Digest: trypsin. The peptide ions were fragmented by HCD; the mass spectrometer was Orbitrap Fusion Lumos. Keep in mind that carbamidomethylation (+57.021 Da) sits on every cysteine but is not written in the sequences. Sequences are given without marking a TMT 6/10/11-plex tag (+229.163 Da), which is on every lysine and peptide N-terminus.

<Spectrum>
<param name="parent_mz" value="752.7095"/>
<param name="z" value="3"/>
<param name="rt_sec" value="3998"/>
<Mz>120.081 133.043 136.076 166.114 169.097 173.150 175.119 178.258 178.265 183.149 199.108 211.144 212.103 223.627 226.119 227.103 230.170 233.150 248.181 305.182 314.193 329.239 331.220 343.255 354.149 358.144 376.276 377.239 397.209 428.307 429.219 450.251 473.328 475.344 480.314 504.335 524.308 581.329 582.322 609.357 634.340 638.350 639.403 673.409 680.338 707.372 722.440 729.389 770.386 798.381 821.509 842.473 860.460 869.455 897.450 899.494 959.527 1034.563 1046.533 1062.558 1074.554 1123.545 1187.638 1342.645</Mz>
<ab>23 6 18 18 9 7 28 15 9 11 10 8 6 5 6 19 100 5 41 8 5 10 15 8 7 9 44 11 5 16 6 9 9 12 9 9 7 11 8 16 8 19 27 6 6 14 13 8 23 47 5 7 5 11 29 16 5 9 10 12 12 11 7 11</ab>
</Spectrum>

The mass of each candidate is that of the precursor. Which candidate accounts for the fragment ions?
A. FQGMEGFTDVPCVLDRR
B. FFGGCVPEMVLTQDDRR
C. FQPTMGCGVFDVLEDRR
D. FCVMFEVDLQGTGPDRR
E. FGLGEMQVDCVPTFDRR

Option: B; peptide: FFGGCVPEMVLTQDDRR. The b and y ions that match come to 5 for A, 12 for B, 5 for C, 6 for D and 5 for E.

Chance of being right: 99%
Annotation: 230.170 [tag ion], 798.381 [b5], 897.450 [b6], 175.119 [y1], 120.081 [immonium F], 770.386 [a5], 638.350 [b4], 166.114 [y2(2+)], 331.220 [y2], 1342.645 [y11-NH3], 869.455 [a6], 377.239 [b1], 1123.545 [b8], 581.329 [b3], 358.144 [int(PEM)], 524.308 [b2], 429.219 [y3-NH3], 133.043 [immonium C(cam)], 680.338 [y11(2+)], 314.193 [y2-NH3], 223.627 [y3(2+)]